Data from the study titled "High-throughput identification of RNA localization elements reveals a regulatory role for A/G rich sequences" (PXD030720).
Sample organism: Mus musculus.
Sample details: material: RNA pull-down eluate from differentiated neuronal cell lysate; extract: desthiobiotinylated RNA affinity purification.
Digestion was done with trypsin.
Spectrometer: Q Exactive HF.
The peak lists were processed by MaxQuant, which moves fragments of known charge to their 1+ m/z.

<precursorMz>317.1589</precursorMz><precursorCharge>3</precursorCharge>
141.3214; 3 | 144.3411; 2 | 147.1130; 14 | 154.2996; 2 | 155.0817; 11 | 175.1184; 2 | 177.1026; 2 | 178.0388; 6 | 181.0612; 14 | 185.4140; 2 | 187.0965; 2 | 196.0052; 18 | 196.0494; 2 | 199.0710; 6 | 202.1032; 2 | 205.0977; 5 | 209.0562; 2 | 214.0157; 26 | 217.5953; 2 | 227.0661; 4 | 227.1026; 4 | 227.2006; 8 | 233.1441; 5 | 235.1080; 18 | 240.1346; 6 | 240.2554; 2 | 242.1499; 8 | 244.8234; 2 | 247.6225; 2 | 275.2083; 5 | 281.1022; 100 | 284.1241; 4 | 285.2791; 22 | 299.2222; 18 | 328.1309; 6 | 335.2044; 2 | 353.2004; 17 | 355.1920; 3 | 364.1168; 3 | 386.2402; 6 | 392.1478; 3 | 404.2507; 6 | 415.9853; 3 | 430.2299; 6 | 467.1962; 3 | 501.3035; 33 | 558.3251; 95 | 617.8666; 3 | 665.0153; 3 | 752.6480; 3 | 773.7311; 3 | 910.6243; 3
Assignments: 147.1130 -> y1; 275.2083 -> y2; 404.2507 -> y3; 501.3035 -> y4; 558.3251 -> y5; 353.2004 -> y6^2; 392.1478 -> b3; 386.2402 -> y3-H2O; 242.1499 -> y4-H2O^2; 227.0661 -> b2-H2O; 284.1241 -> internal-GPE
Possible peptides:
* EDFGPEKK 99%
Mods: none
Monoisotopic mass: 948.4553 Da
Share of listed intensity explained: 37%
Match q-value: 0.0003
Protein: Microtubule-associated protein 1B (Map1b, P14873)
Location: 1465-1472
Residues the ladder does not order: E1-D2